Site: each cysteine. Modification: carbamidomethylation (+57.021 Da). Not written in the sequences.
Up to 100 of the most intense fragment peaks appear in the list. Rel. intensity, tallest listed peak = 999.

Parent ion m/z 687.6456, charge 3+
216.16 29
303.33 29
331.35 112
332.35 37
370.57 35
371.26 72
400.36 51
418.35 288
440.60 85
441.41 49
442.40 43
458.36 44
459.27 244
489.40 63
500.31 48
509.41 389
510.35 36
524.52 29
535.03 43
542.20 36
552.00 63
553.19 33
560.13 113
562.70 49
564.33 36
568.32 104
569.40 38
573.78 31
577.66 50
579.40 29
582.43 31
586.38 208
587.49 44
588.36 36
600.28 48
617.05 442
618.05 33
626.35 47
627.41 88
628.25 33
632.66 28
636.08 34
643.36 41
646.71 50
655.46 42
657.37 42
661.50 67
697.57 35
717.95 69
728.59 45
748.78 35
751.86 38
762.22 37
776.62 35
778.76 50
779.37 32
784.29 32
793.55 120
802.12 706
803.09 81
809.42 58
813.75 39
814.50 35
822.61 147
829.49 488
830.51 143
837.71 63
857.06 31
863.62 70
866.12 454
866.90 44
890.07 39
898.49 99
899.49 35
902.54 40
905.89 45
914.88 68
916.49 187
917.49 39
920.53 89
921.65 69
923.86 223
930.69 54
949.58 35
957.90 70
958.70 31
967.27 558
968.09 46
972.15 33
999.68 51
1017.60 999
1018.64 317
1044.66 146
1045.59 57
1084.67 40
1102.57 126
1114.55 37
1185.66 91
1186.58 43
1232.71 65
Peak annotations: 418.35 y4, 489.40 y5, 920.53 y10, 1017.60 y11, 509.41 y11^2, 1232.71 y13, 617.05 y13^2, 717.95 y15^2, 802.12 y17^2, 866.12 y19^2, 923.86 y20^2, 967.27 y21^2, 331.35 b3, 459.27 b5, 627.41 b7, 829.49 b9, 916.49 b10, 1044.66 b11, 643.36 b14^2, 822.61 b18^2, 902.54 y10-18, 371.26 b4-17, 898.49 b10-18, 628.25 b7 isotope, 830.51 b9 isotope, 917.49 b10 isotope, 1018.64 y11 isotope, 1045.59 b11 isotope
Possible sequences:
1. KSDGAPASDSKPGSSEAAPSSK	99%
Modifications: none | Calculated monoisotopic mass: 2059.9658 Da | Precursor error: -24.6 ppm | Share of listed intensity explained: 64% | Backbone bonds with an ion: 12 of 21 | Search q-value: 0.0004 | Source protein: Brain acid soluble protein 1 (BASP1, P80723) | Location: 163-184 | Organism: Homo sapiens | Observed mass: 2059.915 Da | Peptide ends: one end was not made by the enzyme

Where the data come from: The sample analysed here came from Homo sapiens. CSF protein normalised to 200 µg/ml, pelleted, RapiGest denaturation, DTT/iodoacetamide, trypsin digestion; nano RPLC C18 (60 or 180 min gradients) on LTQ Orbitrap Velos, positive mode, data-dependent Top20 CID. The sample: material: cerebrospinal fluid; clinical group: pneumococcal meningitis; time: hospital admission, before antibiotics. Protein digestion was performed with trypsin. Fragmentation technique: CID. Low-resolution MS/MS; allow 0.5 m/z on fragment masses.